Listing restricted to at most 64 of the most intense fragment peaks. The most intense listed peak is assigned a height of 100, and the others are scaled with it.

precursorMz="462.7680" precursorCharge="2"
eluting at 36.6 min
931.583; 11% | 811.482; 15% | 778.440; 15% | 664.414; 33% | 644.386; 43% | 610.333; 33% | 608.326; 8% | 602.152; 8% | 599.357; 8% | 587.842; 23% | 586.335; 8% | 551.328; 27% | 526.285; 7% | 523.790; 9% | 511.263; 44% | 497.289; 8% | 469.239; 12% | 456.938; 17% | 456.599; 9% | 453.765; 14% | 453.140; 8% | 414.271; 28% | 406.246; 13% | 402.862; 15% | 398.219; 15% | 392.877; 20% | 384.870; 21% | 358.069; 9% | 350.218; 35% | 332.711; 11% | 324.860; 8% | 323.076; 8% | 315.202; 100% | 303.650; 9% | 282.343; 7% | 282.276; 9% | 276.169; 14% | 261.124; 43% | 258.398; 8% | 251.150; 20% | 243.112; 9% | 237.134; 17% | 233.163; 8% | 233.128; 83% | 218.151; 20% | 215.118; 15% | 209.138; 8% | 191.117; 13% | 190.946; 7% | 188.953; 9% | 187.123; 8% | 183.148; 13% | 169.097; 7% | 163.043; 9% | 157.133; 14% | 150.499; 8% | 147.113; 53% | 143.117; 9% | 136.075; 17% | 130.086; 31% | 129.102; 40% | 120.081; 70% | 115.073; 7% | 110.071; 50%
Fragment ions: y(1) +K 147.113; y(2) +A 218.151; y(3) +P 315.202; y(4) +V 414.271; y(5) +H 551.328; y(5)²⁺ 276.169; y(6) +L 664.414; y(6)²⁺ 332.711; y(7) +F 811.482; y(7)²⁺ 406.246; b(2) +[Acetyl]-AF 261.124; b(4) +LH 511.263; b(5) +V 610.333; y(1)-H2O 129.102; y(1)-NH3 130.086; b(2)-H2O 243.112; a(2) 233.128; precursor-H2O²⁺ 453.765; int. PA 169.097; int. HV-CO 209.138; int. HV 237.134; int. LH 251.150; int. LHV 350.218; int. FLH 398.219; int. FLHV 497.289; imm. H 110.071; imm. F 120.081
Leading candidate: [Acetyl]-AFLHVPAK [0.99]
Mods: acetylation on the N-terminus
Elemental formula: C45H69N11O10
Calculated monoisotopic mass: 923.5229 Da
Precursor error: -1.6 ppm
Cleavages seen: 7 of 7
Protein's organism: Homo sapiens
Observed mass: 923.521 Da
Residues the ladder does not order: none

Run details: Taxon: Homo sapiens. Digestion was done with trypsin. Ions fragmented via HCD.